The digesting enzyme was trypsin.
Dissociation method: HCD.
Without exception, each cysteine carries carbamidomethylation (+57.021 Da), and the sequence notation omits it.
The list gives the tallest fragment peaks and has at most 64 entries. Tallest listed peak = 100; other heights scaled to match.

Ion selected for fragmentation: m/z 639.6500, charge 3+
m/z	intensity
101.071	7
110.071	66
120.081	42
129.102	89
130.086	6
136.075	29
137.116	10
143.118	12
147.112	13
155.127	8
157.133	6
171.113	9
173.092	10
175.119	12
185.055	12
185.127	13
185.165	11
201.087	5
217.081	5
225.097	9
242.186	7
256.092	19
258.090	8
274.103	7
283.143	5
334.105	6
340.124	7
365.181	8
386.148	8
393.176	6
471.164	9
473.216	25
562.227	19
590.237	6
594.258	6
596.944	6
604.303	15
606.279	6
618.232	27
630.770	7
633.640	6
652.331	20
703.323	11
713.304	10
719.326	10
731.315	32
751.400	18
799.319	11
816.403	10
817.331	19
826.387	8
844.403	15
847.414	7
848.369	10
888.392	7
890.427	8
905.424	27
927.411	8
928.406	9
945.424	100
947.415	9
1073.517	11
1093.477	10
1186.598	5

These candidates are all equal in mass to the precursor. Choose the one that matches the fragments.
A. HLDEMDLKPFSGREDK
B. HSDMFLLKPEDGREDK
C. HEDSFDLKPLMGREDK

Selected: B, HSDMFLLKPEDGREDK.

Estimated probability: 90%
Fragment matches:
110.071: H immonium
120.081: F immonium
129.102: y1-H2O
130.086: y1-NH3
147.112: y1
225.097: b2
242.186: LK internal
334.105: SDM internal
340.124: b3
471.164: b4
473.216: y8²⁺
590.237: a5
604.303: y5
618.232: b5
633.640: parent-H2O³⁺
703.323: a6
713.304: b6-H2O
719.326: y6
731.315: b6
816.403: a7
826.387: b7-H2O
844.403: b7
848.369: y7
890.427: y15²⁺
927.411: y8-H2O
928.406: y8-H2O+i
945.424: y8
1073.517: y9
1186.598: y10